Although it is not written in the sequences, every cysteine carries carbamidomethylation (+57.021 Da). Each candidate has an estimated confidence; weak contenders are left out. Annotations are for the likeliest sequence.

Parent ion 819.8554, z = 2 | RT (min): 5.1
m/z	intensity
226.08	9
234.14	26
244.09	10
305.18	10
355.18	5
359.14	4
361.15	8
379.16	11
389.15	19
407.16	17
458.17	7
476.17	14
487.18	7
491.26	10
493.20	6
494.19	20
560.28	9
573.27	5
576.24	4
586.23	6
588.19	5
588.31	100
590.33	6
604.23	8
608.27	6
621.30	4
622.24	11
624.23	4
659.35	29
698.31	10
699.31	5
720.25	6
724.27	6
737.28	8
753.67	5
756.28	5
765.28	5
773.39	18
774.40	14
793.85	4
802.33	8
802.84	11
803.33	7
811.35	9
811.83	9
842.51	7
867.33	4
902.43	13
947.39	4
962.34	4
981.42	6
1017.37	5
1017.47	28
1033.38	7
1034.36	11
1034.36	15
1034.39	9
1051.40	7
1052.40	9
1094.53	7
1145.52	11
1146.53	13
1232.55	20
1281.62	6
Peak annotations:
588.31: y5+
659.35: y6+
1017.47: y9+
234.14: y2+
1232.55: y11+
494.19: b4+
389.15: b3-H2O+
773.39: y7+
407.16: b3+
1034.36: b9-NH3+
476.17: b4-H2O+
1146.53: y10+ isotope
902.43: y8+
1145.52: y10+
622.24: b5+
379.16: a3+
305.18: y3+
698.31: y12++
244.09: b2+
491.26: y4+
811.35: precursor-NH3++
226.08: b2-H2O+
1052.40: b9+ isotope
737.28: b6+
604.23: b5-H2O+
1051.40: b9+
1033.38: b9-H2O+
487.18: internal-QDEN
608.27: y11-NH3++
720.25: b6-NH3+
573.27: y10++
962.34: b8-H2O+
Leading candidate: ENYSQDENAPWASK
Match confidence: 99%
Modified residues: none
Formula: C70H99N19O27
Calculated mass: 1637.6958 Da
Mass error: +0.3 ppm
Share of listed intensity explained: 71%
Bond coverage: 11 of 13
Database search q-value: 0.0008

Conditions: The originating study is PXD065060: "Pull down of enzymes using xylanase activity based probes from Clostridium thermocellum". Sample from Acetivibrio thermocellus DSM 2360. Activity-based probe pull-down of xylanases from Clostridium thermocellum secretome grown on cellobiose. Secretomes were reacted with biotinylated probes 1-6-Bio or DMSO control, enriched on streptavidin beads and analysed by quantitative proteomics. Conditions of this sample: strain: DSM 2360; material: secretome; medium: MTC medium with cellobiose. The protease here was trypsin. Analysis was carried out on timsTOF HT.